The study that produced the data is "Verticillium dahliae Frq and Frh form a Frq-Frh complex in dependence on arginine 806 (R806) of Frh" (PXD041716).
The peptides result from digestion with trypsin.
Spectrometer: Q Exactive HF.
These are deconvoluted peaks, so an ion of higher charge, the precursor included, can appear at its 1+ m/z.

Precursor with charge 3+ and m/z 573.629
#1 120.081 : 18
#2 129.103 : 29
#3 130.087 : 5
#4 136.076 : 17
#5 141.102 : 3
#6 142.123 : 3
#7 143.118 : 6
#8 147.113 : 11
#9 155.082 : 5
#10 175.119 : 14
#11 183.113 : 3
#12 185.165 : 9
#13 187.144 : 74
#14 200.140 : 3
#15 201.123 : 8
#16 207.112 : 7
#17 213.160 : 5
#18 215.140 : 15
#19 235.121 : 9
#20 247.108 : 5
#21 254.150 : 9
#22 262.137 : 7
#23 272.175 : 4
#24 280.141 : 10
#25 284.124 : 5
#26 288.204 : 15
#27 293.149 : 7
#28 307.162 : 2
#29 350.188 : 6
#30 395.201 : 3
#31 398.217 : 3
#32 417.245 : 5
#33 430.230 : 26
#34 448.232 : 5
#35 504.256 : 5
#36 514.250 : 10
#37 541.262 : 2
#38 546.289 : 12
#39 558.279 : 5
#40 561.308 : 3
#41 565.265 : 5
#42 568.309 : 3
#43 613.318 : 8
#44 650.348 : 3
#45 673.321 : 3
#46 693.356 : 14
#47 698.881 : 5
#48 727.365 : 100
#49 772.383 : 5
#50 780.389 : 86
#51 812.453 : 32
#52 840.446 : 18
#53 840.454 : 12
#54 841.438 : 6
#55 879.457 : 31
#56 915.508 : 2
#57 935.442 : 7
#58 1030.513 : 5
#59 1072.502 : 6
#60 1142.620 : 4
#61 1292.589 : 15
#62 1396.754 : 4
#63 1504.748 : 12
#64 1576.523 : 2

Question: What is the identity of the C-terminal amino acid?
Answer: That is lysine (K).

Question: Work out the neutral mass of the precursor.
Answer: The calculation (m/z − 1.00728) × 3 returns 1717.865 Da.

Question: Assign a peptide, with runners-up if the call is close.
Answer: TILVYGHYDVQPADK (prob. 0.99)

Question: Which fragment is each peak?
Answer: 129.103 y1-H2O, 130.087 y1-NH3, 136.076 immonium Y, 147.113 y1, 187.144 a2, 215.140 b2, 262.137 y2, 284.124 int(PAD), 430.230 y4, 541.262 y5-NH3, 558.279 y5, 565.265 y10^2+, 772.383 y7, 935.442 y8, 1072.502 y9, 1292.589 y11, 1504.748 y13

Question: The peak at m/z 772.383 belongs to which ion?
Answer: m/z 772.383: y7, the last 7 residues (DVQPADK), charge 1+.

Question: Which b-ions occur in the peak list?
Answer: b2.